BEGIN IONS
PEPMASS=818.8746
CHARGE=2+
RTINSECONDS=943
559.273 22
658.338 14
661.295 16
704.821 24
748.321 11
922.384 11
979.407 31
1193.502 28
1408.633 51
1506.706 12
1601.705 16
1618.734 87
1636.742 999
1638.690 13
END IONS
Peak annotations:
b(5)	559.273
b(6)	658.338
y(5)	661.295
y(13)^2+	704.821
y(6)	748.321
y(8)	922.384
y(9)	979.407
y(11)	1193.502
y(13)	1408.633
parent	1636.742
Sequence: EVSKN(deam)VGSSSNNEER
Confidence in the match: 99%
Next best: nothing close
Calculated monoisotopic mass: 1635.7336 Da
Mass error: +0.6 ppm
Intensity explained: 90%
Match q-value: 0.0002
Source protein: Small ribosomal subunit protein bS1 (D1631_12990, A0A3M7L991)
Observed mass: 1635.735 Da
Order taken from the database: E1-V2, S3-K4, N11-R15

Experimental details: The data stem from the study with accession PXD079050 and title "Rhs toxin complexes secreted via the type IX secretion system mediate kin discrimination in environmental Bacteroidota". Species sampled: Chryseobacterium nematophagum. Proteins were subjected to digestion with trypsin. These spectra were measured on timsTOF HT.